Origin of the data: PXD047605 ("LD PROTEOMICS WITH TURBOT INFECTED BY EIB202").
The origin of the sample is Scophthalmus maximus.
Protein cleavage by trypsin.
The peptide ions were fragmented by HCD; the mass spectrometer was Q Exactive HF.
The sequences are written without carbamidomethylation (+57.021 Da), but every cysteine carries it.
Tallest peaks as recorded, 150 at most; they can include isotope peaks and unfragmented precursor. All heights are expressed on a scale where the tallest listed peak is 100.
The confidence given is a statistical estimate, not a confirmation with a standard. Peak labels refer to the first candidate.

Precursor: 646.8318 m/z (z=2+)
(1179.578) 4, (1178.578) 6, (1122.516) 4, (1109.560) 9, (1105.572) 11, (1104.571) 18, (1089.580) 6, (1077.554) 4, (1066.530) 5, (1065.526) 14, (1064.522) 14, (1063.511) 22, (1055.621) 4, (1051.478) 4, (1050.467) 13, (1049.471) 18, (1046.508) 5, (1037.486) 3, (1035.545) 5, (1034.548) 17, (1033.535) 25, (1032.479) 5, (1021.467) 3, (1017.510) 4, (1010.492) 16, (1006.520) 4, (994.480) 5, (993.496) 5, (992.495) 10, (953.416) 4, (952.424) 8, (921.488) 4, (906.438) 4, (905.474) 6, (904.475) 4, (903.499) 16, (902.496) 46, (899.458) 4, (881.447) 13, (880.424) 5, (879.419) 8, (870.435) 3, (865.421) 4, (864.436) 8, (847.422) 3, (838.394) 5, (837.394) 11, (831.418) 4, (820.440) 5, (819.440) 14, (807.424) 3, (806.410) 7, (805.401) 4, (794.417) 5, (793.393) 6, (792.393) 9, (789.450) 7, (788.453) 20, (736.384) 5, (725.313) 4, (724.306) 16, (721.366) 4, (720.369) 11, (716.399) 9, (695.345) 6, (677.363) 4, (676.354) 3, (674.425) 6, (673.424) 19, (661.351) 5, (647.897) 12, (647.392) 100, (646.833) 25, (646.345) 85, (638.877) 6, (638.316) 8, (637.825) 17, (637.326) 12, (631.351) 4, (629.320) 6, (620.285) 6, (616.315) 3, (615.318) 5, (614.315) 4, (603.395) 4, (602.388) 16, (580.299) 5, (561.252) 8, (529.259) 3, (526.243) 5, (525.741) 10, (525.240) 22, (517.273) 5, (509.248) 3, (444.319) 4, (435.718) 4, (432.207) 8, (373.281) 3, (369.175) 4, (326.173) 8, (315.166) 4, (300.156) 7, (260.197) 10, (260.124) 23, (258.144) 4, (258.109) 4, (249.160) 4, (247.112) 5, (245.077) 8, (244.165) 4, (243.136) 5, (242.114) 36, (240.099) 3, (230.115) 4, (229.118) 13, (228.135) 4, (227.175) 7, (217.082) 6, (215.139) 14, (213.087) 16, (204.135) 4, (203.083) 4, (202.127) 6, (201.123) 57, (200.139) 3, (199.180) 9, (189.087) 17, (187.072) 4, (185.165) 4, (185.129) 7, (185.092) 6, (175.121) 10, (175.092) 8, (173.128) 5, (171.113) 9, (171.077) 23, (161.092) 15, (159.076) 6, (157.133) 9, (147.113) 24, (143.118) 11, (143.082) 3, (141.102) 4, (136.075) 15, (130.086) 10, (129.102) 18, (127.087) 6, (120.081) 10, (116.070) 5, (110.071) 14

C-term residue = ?
It is lysine (K).

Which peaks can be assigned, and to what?
902.496,y(9)
242.114,b(3)-H2O
1033.535,y(10)
646.833,precursor^2
147.113,y(1)
171.077,b(2)-H2O
260.124,b(3)
788.453,y(8)
673.424,y(7)
129.102,y(1)-H2O
1104.571,y(11)
637.825,precursor-H2O^2
189.087,b(2)
602.388,y(6)
903.499,y(9)+i
161.092,a(2)
1105.572,y(11)+i
260.197,y(2)
130.086,y(1)-NH3
638.316,precursor-NH3^2
789.450,y(8)+i
674.425,y(7)+i
517.273,y(10)^2
444.319,y(4)
230.115,internal AGT
603.395,y(6)+i
373.281,y(3)

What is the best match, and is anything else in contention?
TSAMNDAGTALLK
Estimated probability: 99%
Further peaks fit a co-eluting peptide: LEPDLYEPCR, charge 2, m/z 646.30; its peaks: y(1) 175.121, b(2) 243.136, y(5) 724.306, y(6) 837.394, y(7) 952.424, y(8) 1049.471